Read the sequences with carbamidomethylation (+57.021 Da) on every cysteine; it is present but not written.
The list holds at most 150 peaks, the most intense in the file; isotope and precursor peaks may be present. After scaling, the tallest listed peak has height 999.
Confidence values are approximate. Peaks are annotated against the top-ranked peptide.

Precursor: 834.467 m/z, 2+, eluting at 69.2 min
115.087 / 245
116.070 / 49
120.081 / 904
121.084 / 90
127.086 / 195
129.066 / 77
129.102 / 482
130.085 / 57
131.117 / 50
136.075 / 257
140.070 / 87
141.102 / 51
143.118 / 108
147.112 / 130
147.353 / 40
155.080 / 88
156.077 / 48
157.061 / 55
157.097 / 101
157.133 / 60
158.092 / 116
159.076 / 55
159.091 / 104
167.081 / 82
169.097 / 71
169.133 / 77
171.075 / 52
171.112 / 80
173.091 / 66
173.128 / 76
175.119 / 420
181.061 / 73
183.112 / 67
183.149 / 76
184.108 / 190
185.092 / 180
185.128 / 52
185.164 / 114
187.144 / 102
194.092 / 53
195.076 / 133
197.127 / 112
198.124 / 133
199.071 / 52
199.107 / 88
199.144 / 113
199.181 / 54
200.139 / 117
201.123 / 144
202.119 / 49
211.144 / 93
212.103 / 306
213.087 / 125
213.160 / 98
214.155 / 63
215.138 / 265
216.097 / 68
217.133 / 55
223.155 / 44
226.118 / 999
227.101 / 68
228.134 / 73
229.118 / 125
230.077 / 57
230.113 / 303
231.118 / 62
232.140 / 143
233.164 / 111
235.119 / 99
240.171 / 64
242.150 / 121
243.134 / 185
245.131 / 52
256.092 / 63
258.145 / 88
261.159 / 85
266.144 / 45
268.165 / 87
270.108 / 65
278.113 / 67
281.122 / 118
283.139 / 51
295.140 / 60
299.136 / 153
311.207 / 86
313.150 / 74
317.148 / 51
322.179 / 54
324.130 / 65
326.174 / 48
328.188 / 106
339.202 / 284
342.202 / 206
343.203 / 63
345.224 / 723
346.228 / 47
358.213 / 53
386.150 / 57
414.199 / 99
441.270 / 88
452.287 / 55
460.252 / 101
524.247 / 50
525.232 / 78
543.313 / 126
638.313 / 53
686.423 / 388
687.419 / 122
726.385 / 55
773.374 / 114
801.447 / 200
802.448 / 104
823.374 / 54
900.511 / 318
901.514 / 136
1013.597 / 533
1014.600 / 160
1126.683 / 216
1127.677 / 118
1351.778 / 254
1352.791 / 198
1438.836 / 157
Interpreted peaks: 175.119 y1+ +R, 232.140 y2+ +G, 345.224 y3+ +I, 460.252 y4+ +D, 686.423 y6+ +LL, 801.447 y7+ +D, 900.511 y8+ +V, 1013.597 y9+ +I, 1126.683 y10+ +I, 1438.836 y13+ +SPQ, 230.113 b2+ +QT, 317.148 b3+ +S, 414.199 b4+ +P, 158.092 y1-NH3+, 212.103 b2-H2O+, 213.087 b2-NH3+, 299.136 b3-H2O+, 524.247 b5-H2O+, 525.232 b5-NH3+, 638.313 b6-NH3+, 202.119 a2+, 295.140 internal-SPQ-H2O, 313.150 internal-SPQ, 328.188 internal-IVD, 339.202 internal-PQI, 342.202 internal-DLL, 441.270 internal-IIVD, 452.287 internal-PQII, 231.118 b2+ 13C, 343.203 internal-DLL 13C, 346.228 y3+ 13C, 802.448 y7+ 13C, 901.514 y8+ 13C, 1014.600 y9+ 13C, 1127.677 y10+ 13C
Best candidate: QTSPQIIVDLLDIGR, 99%
Elemental formula: C73H126N20O24; Monoisotopic mass: 1666.9254 Da; Backbone bonds with an ion: 12 of 14; Order taken from the database: Q1-T2

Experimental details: Digested with trypsin. Fragmented by HCD.